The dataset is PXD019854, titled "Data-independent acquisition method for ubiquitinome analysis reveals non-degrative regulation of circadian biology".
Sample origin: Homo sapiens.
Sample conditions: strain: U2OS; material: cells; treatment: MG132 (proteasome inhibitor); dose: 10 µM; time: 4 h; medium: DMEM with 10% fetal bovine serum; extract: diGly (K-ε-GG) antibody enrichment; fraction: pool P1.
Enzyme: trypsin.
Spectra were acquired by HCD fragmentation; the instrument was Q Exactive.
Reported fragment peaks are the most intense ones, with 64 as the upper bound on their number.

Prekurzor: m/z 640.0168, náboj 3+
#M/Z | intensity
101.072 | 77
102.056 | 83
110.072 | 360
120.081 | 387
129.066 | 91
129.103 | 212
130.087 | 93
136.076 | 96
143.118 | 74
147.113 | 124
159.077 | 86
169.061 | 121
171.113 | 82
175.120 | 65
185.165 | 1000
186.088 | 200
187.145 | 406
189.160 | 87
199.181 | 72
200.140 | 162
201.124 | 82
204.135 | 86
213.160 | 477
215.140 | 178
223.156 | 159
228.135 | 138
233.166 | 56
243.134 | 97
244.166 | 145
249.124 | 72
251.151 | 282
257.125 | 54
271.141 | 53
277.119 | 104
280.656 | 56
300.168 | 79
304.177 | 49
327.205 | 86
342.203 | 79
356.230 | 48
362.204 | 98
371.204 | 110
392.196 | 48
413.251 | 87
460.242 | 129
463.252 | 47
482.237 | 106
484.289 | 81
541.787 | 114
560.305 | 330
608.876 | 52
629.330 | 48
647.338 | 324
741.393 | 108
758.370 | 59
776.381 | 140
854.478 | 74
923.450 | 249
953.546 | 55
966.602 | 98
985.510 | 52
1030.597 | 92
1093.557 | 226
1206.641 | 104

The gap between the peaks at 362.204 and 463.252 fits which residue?
The match is threonine (T): gap 101.048, residue mass 101.048.

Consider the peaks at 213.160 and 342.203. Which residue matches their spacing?
For a gap of 129.043, the match is glutamate (E), with residue mass 129.043.

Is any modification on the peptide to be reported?
Yes, as follows: a diglycine remnant of ubiquitin on K6.

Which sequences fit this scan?
1. VLEAGK(gg)IGIFESPTGTGK [secure]

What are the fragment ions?
  101.072 internal AG-CO
  102.056 immonium E
  120.081 immonium F
  129.066 internal AG
  129.103 y1-H2O
  130.087 y1-NH3
  143.118 internal IG-CO
  147.113 y1
  159.077 internal TG
  171.113 internal IG
  185.165 a2
  204.135 y2
  213.160 b2
  215.140 internal LE-CO
  243.134 internal LE
  249.124 internal FE-CO
  277.119 internal FE
  280.656 y6^2
  300.168 internal GK(gg)
  342.203 b3
  356.230 internal K(gg)I
  362.204 y4
  371.204 internal AGK(gg)
  413.251 b7^2
  463.252 y5
  484.289 internal AGK(gg)I
  560.305 y6
  629.330 y7-H2O
  647.338 y7
  758.370 y8-H2O
  776.381 y8
  923.450 y9
  1093.557 y11
  1206.641 y12

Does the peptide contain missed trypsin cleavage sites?
There are none.

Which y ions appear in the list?
y1, y2, y4, y5, y6, y7, y8, y9, y11 and y12.

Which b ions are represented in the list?
b2, b3 and b7.